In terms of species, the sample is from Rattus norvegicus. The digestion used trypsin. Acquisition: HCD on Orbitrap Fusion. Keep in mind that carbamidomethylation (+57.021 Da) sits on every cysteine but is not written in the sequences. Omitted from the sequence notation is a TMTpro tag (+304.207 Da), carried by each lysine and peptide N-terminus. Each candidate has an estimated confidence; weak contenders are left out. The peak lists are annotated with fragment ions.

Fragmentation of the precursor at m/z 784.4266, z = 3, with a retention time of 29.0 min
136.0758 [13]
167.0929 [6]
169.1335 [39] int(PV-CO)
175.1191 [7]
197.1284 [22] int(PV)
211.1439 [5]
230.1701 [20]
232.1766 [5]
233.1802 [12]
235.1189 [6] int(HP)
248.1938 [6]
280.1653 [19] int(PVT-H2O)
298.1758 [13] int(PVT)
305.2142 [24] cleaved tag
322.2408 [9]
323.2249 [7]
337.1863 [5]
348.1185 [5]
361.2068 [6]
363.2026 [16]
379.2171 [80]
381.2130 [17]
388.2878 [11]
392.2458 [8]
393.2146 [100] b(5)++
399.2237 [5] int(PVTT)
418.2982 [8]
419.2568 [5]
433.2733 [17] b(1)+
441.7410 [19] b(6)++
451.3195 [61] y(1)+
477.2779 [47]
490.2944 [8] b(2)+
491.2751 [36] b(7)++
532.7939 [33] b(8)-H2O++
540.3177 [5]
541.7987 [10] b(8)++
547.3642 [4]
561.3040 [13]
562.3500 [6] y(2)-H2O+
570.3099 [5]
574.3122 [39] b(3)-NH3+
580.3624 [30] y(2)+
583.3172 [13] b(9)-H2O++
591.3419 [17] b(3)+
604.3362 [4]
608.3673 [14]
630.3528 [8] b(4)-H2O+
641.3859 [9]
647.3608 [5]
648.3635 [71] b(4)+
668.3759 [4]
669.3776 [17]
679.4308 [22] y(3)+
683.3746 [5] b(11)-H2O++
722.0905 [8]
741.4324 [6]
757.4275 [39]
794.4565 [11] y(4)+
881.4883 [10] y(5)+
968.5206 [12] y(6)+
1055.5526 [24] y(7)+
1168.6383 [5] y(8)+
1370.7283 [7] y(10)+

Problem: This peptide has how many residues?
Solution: Residue count: 17.

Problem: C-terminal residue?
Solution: It is lysine (K).

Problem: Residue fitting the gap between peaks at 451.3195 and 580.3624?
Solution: The difference is 129.0429, which corresponds to glutamate (E), residue mass 129.0426.

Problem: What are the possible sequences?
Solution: QGTGHPVTTISSSDVEK - 99%

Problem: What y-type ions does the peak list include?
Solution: y1, y2, y3, y4, y5, y6, y7, y8 and y10.